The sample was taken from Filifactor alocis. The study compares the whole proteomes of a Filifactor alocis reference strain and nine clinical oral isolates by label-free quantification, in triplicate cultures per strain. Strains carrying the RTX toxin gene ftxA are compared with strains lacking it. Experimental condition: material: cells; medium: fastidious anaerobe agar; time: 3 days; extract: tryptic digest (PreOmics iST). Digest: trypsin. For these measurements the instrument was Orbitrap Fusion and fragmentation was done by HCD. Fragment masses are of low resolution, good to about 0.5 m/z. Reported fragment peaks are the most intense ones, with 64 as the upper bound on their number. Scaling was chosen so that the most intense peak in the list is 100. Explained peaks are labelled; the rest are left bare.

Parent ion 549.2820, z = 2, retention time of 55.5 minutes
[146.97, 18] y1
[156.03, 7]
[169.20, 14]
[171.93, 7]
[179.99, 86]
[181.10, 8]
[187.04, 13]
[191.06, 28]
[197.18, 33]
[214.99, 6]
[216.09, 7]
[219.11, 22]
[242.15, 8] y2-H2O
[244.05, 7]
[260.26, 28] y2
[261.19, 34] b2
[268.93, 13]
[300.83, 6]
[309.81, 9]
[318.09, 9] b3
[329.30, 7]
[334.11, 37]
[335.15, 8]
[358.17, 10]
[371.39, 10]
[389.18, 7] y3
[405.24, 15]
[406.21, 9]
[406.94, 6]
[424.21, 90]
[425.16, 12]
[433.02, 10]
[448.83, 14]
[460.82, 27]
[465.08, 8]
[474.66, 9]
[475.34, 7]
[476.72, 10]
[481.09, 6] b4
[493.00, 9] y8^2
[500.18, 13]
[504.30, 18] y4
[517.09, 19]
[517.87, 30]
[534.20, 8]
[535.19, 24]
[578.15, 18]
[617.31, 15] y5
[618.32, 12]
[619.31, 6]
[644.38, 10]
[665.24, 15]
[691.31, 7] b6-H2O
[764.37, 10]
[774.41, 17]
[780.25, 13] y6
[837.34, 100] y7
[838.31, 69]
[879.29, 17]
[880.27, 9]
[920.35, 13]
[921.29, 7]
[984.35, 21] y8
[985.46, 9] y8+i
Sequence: LM(+15.99)GYIDEIK
Reliability: 99%
Not ruled out: none close
Monoisotopic mass: 1096.5474 Da
Precursor error: +1.8 ppm
Explained intensity: 26%
Backbone bonds with an ion: 8 of 8
Protein's organism: Filifactor alocis
Order not fixed by the main ion series: none